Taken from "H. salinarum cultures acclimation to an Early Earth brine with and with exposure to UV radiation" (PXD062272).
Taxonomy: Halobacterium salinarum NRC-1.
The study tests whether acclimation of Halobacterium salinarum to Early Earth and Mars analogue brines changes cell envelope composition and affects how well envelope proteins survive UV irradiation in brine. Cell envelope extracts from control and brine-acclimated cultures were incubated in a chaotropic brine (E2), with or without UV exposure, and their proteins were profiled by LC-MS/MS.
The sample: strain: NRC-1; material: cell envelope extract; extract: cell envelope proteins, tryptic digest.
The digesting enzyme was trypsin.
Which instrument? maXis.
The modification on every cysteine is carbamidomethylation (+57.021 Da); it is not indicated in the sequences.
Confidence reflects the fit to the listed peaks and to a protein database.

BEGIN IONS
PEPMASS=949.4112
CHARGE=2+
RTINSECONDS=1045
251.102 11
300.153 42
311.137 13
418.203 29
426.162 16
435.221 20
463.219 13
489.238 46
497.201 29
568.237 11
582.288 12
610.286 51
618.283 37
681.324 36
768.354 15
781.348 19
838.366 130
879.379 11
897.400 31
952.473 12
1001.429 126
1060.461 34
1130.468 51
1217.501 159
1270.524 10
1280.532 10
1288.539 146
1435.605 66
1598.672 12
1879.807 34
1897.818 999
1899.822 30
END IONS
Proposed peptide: LADYFASEYGYEAGGER
Confidence: confident
Could also be: none
Modified residues: none; Formula: C85H116N20O30; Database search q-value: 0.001; Protein match: ABC-type transport system periplasmicsubstrate-binding protein (Probable substrate phosphate) (yqgG, Q9HML5); Position in protein: 112-128; Protein's organism: Halobacterium salinarum; Neutral mass: 1896.808 Da; Order not shown by the fragments: L1-D3, G14-R17
Interpreted peaks:
418.20  y4
489.24  y5 +A
618.28  y6 +E
781.35  y7 +Y
838.37  y8 +G
1001.43  y9 +Y
1130.47  y10 +E
1217.50  y11 +S
1288.54  y12 +A
1435.61  y13 +F
1598.67  y14 +Y
300.15  b3 +LAD
463.22  b4 +Y
610.29  b5 +F
681.32  b6 +A
768.35  b7 +S
897.40  b8 +E
1060.46  b9 +Y
1280.53  b11 +GY
1270.52  y12-H2O
879.38  b8-H2O
435.22  a4
582.29  a5
1897.82  p
311.14  internal YF
426.16  internal DYF
497.20  internal ADYF